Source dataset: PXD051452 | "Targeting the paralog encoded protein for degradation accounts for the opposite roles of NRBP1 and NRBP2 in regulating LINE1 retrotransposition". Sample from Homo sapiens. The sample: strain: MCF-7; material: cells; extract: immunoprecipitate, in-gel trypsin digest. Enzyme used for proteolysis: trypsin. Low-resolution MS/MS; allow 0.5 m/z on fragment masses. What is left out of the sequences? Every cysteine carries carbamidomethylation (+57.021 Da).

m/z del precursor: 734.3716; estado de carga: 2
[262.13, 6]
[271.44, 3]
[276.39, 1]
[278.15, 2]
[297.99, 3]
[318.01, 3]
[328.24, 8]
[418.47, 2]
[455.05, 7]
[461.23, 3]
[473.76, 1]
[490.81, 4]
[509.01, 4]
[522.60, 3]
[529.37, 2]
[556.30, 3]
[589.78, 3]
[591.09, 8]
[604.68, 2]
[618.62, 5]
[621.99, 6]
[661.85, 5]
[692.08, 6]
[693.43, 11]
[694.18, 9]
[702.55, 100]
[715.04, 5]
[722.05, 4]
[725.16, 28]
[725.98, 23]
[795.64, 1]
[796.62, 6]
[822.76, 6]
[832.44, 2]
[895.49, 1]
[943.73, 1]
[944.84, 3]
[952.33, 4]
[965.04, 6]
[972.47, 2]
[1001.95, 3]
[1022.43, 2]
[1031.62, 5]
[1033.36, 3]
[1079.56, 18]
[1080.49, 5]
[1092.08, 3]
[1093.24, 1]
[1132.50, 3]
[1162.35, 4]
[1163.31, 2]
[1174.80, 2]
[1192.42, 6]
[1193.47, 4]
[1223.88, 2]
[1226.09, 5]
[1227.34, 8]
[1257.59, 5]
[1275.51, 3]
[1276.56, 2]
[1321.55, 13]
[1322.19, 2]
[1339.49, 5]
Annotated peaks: 591.09 y5, 1022.43 y10, 1339.49 y13 +IM(+15.99)G, 1192.42 b12, 1321.55 b13 +E, 1079.56 y11 or b11, 725.16 precursor-H2O 2+, 1193.47 b12 13C
Hits:
* KIM(+15.99)GGSGTETTLEK, 0.99
Calculated monoisotopic mass: 1466.7287 Da
Precursor error: -0.0 ppm
Share of listed intensity explained: 20%
From protein: Leucine zipper protein 1 (LUZP1, Q86V48)
Position in protein: 767-780